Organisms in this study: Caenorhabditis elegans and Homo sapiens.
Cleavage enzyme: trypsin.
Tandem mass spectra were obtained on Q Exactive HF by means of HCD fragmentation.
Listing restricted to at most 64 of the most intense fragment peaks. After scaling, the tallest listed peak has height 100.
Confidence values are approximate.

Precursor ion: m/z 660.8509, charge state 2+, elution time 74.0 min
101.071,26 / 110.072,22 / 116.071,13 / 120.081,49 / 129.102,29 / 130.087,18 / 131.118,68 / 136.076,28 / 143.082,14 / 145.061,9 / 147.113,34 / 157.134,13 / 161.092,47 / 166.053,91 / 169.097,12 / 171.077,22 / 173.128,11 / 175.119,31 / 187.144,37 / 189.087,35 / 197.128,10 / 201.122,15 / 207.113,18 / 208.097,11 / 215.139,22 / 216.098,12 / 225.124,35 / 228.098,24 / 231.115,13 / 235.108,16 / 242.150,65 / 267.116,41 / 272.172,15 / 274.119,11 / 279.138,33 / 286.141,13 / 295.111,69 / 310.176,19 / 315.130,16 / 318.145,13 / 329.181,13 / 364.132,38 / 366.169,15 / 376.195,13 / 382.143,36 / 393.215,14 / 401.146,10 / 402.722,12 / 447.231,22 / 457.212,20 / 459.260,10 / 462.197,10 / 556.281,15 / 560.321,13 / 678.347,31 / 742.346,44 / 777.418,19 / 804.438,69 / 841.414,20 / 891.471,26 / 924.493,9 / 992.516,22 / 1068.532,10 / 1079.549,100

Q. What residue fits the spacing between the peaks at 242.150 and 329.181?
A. The separation is 87.031, consistent with serine (S) at residue mass 87.032.

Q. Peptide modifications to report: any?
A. No, none to report.

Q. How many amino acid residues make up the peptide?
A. It has 12 residues.

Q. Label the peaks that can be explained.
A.
- 101.071: immonium Q
- 120.081: immonium F
- 175.119: y1+
- 225.124: b2-NH3+
- 242.150: b2+
- 286.141: int TSP
- 329.181: b3+
- 376.195: y3+
- 402.722: y7++
- 447.231: y4+
- 560.321: y5+
- 804.438: y7+
- 891.471: y8+
- 992.516: y9+
- 1079.549: y10+

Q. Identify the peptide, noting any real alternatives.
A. LQSTSPFLASNR
Confidence: 99%
Likely co-fragmented peptide: TSGSFVGEVM[Oxidation]YK (2+), giving y1+ 147.113, b2+ 189.087, y2+ 310.176, y3+ 457.212, y4+ 556.281, y6+ 742.346, y7+ 841.414